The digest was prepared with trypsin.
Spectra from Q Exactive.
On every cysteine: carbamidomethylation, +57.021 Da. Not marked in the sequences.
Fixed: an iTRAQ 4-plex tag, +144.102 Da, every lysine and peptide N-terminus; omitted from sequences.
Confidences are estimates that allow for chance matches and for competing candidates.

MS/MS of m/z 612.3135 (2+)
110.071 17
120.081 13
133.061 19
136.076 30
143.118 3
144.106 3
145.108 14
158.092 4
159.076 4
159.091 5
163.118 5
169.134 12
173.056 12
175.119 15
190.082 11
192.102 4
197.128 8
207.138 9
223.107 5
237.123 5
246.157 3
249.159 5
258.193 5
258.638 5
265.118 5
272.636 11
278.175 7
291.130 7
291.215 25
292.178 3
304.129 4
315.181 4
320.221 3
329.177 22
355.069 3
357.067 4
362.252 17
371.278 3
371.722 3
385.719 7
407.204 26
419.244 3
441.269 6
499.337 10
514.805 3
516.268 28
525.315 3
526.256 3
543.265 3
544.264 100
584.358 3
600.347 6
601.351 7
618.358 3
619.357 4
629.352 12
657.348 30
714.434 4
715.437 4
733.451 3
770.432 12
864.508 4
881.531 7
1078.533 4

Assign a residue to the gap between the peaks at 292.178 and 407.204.
The distance between the peaks is 115.026, which fits the residue mass of aspartate (D), 115.027.

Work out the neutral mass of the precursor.
First m/z − 1.00728, then × 2: 1222.612 Da.

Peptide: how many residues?
Number of residues: 9.

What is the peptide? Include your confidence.
FDHILYTGN
Assignment confidence: 99%

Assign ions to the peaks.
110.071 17 Imm-H
120.081 13 Imm-F
133.061 19 y1
136.076 30 Imm-Y
143.118 3 unknown
144.106 3 unknown
145.108 14 tag ion
158.092 4 unknown
159.076 4 internal TG
159.091 5 unknown
163.118 5 unknown
169.134 12 unknown
173.056 12 y2-NH3
175.119 15 unknown
190.082 11 y2
192.102 4 unknown
197.128 8 unknown
207.138 9 unknown
223.107 5 unknown
237.123 5 internal YT-CO
246.157 3 unknown
249.159 5 unknown
258.193 5 unknown
258.638 5 unknown
265.118 5 internal YT
272.636 11 unknown
278.175 7 unknown
291.130 7 y3
291.215 25 unknown
292.178 3 b1
304.129 4 unknown
315.181 4 unknown
320.221 3 unknown
329.177 22 b4++
355.069 3 unknown
357.067 4 unknown
362.252 17 unknown
371.278 3 unknown
371.722 3 unknown
385.719 7 b5++
407.204 26 b2
419.244 3 unknown
441.269 6 unknown
499.337 10 unknown
514.805 3 unknown
516.268 28 a3
525.315 3 unknown
526.256 3 b3-H2O
543.265 3 unknown
544.264 100 b3
584.358 3 unknown
600.347 6 unknown
601.351 7 unknown
618.358 3 unknown
619.357 4 unknown
629.352 12 a4
657.348 30 b4
714.434 4 unknown
715.437 4 unknown
733.451 3 unknown
770.432 12 b5
864.508 4 unknown
881.531 7 unknown
1078.533 4 unknown